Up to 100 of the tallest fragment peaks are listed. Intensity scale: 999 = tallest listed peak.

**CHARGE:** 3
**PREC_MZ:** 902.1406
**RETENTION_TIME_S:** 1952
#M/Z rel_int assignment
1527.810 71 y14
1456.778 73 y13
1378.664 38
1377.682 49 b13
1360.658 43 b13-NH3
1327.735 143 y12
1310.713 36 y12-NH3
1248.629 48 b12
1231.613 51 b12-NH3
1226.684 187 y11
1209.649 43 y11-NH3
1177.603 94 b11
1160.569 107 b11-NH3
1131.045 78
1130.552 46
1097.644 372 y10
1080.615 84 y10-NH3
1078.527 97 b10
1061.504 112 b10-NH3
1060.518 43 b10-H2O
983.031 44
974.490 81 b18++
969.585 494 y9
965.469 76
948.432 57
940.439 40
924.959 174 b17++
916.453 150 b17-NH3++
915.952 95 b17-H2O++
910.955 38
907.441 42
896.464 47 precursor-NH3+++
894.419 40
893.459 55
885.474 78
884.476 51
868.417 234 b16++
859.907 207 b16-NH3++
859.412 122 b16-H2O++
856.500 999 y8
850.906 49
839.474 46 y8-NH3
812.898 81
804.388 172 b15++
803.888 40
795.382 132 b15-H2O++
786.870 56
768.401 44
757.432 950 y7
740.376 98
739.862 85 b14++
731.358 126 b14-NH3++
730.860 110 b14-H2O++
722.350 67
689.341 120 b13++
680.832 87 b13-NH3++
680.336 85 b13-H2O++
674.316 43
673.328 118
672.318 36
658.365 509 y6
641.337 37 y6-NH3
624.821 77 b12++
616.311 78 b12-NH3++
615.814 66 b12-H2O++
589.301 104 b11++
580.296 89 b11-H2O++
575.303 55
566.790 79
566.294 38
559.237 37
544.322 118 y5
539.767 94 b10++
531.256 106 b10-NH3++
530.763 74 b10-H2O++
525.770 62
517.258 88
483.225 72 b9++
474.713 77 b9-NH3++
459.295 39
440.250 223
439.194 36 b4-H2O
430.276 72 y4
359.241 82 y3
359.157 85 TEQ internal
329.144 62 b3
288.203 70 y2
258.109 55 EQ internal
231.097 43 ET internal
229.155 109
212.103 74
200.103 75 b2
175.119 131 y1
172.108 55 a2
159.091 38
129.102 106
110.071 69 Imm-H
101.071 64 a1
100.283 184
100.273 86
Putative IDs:
1. QAEQGKHDAIVAETEQLVVNNAALR [firm, 99%]
PTMs: none | Mass error: +2.2 ppm | Backbone bonds with an ion: 18 of 24 | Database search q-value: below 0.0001 | From protein: Uncharacterized protein (Amuc_1229, B2URG9) | Organism: Akkermansia muciniphila | Neutral mass: 2703.400 Da

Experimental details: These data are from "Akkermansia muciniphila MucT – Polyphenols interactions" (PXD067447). Species of origin: Akkermansia muciniphila ATCC BAA-835. Conditions of this sample: strain: MucT (ATCC BAA-835); material: cells; medium: basal medium; treatment: vehicle control; time: 21 h. Digest: trypsin. Setup: Orbitrap Exploris 480, HCD.